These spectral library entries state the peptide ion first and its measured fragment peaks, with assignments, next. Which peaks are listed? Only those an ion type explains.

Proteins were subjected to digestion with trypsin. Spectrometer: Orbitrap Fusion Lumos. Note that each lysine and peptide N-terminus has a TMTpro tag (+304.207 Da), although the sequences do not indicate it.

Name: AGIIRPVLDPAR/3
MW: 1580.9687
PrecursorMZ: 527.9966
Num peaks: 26
112.0868 2 imm. R-NH3
175.1187 20 y1
229.1292 2 y2-NH3
246.1556 1 y2
305.2145 8 cleaved tag
325.1981 4 y3-H2O
326.1814 9 y3-NH3
343.2085 100 y3
348.2563 2 a1
376.2513 2 b1
408.2748 5 b5++
425.2401 3 internal PVLD
433.2739 5 b2
546.3564 12 b3
562.8790 2 b8++
563.3804 2 b8++ 13C
571.3179 3 y5
620.3905 45 b9++
620.8921 46 b9++ 13C
659.4437 3 b4
668.9172 1 b10++
669.4166 2 b10++ 13C
767.4407 10 y7
798.5154 3 b5-NH3
906.5186 1 y8-NH3
994.6361 1 b7-NH3
P(correct): 0.99